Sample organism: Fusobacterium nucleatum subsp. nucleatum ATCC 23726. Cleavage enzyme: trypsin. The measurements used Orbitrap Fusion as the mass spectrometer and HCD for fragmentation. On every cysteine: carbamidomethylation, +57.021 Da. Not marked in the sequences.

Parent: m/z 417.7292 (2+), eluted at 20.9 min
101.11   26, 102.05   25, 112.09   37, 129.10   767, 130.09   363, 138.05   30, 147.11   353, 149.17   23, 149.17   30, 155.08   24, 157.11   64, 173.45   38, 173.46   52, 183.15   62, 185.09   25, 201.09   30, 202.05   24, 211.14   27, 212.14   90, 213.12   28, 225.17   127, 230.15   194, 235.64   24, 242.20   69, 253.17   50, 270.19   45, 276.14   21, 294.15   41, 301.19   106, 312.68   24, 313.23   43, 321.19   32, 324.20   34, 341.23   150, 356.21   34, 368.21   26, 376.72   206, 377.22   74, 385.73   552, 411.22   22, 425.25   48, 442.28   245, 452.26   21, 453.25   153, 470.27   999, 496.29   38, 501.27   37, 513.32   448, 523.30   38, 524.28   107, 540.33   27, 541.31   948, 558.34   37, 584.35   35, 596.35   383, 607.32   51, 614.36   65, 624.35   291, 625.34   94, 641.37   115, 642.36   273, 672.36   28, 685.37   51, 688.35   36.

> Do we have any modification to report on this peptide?
Yes, it bears oxidation on M6.

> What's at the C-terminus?
Lysine, written K.

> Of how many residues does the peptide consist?
7 amino acid residues.

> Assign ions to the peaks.
147.11 (y1), 294.15 (y2), 270.19 (b2), 341.23 (b3), 470.27 (b4), 235.64 (b4^2), 541.31 (b5), 688.35 (b6), 129.10 (y1-18), 130.09 (y1-17), 230.15 (y2-64), 276.14 (y2-18), 301.19 (y3-64), 501.27 (y5-64), 253.17 (b2-17), 324.20 (b3-17), 452.26 (b4-18), 453.25 (b4-17), 523.30 (b5-18), 524.28 (b5-17), 624.35 (b6-64), 242.20 (a2), 313.23 (a3), 442.28 (a4), 513.32 (a5), 385.73 (precursor-64^2), 201.09 (int(AE)), 101.11 (imm(K)), 102.05 (imm(E)), 112.09 (imm(R-17))

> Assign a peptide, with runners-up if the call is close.
1. RIAEAM[Oxidation]K, very strong

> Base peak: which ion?
The peak at m/z 470.27 belongs to b4, i.e. the first 4 residues (RIAE), charge 1+.

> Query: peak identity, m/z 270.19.
The peak at m/z 270.19 belongs to b2, i.e. the first 2 residues (RI), charge 1+.